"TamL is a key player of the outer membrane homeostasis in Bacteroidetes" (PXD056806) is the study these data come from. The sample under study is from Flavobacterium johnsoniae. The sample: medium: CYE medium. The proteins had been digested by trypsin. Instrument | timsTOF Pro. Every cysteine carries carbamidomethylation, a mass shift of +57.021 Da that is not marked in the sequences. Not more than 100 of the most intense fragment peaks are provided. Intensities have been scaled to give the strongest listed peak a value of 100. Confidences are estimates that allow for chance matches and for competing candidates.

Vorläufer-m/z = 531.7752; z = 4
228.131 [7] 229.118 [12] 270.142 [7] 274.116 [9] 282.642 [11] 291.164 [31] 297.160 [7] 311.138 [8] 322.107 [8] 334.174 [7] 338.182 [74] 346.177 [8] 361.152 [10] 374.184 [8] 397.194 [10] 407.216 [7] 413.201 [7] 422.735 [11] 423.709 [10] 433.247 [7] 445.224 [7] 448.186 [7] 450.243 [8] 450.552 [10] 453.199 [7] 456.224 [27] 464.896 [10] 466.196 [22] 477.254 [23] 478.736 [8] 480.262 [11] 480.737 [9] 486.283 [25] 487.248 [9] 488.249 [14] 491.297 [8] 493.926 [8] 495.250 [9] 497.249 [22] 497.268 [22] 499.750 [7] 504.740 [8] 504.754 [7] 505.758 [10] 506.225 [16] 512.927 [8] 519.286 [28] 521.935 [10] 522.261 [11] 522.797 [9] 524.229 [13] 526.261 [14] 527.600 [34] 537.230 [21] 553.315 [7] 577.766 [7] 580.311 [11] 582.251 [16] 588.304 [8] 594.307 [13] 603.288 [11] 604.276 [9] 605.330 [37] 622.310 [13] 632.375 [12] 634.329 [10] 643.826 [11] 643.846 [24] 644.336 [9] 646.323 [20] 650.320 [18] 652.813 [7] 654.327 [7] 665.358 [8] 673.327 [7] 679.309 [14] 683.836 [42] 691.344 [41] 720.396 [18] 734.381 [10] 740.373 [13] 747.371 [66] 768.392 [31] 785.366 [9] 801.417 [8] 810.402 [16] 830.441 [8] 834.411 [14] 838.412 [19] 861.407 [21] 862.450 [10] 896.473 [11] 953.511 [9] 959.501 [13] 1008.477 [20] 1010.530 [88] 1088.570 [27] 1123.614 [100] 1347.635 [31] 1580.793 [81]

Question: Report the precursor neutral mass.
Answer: 2123.072 Da; that is (m/z − 1.00728) times 4.

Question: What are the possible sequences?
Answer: {"FGKTEQFYLGGKYNTVSGK": "confident"}

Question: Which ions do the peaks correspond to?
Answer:
y11: 1123.614
y10: 1010.530
b6: 691.344
y6: 605.330
y3: 291.164
y7: 768.392
y12^2: 643.846
y9^2: 477.254
y10-NH3^2: 497.249
b7: 838.412
int(TEQF): 506.225
y8: 896.473
y10^2: 505.758
y9: 953.511
y6-NH3: 588.304
b6^2: 346.177
b6-H2O: 673.327
Probably mixed in: DLSPLAGM[+15.9949]DK [z=2] - b2 229.118, y4 466.196, y6 650.320, y7 747.371, y8 834.411